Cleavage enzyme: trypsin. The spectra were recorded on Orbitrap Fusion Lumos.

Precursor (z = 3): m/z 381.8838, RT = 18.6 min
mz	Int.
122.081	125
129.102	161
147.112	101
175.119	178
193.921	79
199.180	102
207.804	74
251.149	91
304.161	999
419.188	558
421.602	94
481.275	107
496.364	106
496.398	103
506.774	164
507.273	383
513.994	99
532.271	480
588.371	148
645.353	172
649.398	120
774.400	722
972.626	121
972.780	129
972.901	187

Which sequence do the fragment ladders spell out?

The precursor is at m/z 381.8838, its charge is 3+, and its neutral mass is 1142.630 Da.

Reading the y ions from the C-terminus, with water plus a proton (19.018) as the start:
y1 175.119: +156.101 = R
y2 304.161: +129.042 = E
y3 419.188: +115.027 = D
y4 532.271: +113.083 = L/I
y5 645.353: +113.082 = L/I
y6 774.400: +129.047 = E
Going from the last y ion to the whole peptide (MH+): 369.24 = an unresolved gap

Together the steps give [gap 369.24]ELLDER, with each open stretch written as its mass. L is written for L/I.

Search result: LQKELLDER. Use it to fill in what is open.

The gap of 369.24 is LQK, calculated 369.238.
Peptide mass: 1142.630 Da (calculated).

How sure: 99%
Assigned peaks: 175.12: y1 | 304.16: y2 | 419.19: y3 | 481.28: b4-H2O | 506.77: y8-H2O^2 | 532.27: y4 | 645.35: y5 | 774.40: y6